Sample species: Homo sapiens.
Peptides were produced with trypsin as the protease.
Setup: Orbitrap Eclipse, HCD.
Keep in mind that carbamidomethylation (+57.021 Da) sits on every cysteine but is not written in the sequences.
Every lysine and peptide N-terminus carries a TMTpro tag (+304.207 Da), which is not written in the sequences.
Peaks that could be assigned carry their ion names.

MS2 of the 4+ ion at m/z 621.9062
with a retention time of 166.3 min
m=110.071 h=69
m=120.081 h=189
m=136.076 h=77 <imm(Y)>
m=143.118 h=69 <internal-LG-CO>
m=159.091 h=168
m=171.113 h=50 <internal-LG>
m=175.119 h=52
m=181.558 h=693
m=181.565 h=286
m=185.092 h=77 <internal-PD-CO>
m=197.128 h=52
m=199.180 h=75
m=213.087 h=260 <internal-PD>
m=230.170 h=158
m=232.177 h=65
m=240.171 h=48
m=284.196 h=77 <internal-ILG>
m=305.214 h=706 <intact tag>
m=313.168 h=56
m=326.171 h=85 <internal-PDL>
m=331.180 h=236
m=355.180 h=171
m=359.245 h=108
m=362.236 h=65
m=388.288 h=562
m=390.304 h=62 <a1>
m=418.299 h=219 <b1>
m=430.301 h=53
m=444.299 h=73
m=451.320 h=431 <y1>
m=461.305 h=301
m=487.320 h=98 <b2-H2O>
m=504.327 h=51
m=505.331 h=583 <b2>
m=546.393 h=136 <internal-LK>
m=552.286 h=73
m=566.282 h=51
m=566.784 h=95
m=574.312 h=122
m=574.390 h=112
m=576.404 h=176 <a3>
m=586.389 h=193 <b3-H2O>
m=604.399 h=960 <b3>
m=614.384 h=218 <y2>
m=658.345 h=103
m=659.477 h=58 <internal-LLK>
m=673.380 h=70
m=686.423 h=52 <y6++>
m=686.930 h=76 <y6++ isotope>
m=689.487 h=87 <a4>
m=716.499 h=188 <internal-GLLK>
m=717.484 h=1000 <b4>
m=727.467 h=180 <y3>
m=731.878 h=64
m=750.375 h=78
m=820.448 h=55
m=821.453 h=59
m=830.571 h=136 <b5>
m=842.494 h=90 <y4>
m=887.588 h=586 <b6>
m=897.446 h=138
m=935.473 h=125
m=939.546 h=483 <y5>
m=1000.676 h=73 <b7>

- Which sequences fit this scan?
  LSVILGLLKPDLYK
Probability correct: 99%
Other candidates: none

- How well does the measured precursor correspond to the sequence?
  theoretical_mz=621.9051; error=+1.8 ppm.

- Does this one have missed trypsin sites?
  It has none.

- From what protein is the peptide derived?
  TELO2-interacting protein 2 (TTI2, Q6NXR4), residues 203 to 216.